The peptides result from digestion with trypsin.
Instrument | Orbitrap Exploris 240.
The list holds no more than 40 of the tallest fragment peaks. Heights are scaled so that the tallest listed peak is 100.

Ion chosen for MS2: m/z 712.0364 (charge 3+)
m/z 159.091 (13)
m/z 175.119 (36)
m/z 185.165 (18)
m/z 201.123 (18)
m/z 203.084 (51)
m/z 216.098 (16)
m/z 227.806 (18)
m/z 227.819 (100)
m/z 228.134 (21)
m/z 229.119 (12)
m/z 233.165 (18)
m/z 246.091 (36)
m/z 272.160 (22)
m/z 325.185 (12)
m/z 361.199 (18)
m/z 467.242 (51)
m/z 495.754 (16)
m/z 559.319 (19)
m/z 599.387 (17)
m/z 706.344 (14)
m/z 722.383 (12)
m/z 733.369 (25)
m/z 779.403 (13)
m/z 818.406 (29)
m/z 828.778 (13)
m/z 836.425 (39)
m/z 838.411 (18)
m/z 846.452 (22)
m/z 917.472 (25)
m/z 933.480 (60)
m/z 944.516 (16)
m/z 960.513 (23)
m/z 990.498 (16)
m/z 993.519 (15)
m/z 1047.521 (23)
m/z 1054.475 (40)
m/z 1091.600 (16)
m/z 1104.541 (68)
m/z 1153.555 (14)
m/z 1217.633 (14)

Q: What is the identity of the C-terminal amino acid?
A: Residue: arginine (R).

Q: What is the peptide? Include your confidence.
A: SQQFDLVVIGGGPGGYEAAIR
Reliability: secure

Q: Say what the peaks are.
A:
1104.54,y12+
933.48,y9+
467.24,y9++
836.43,y8+
175.12,y1+
818.41,b7+
917.47,b8+
1047.52,y11+
228.13,internal IGG
559.32,y5+
201.12,internal DL-CO
495.75,y10++
216.10,b2+
990.50,y10+
1217.63,y13+
779.40,y7+
229.12,internal DL
722.38,y6+

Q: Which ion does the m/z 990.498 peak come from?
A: It is y10+ at m/z 990.498: the last 10 residues (GPGGYEAAIR), charge 1+.

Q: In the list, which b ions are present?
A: b2, b7 and b8.

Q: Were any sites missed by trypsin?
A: None were missed.

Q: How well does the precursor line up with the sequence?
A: Compared with the calculated m/z (712.0358), the error amounts to +0.9 ppm.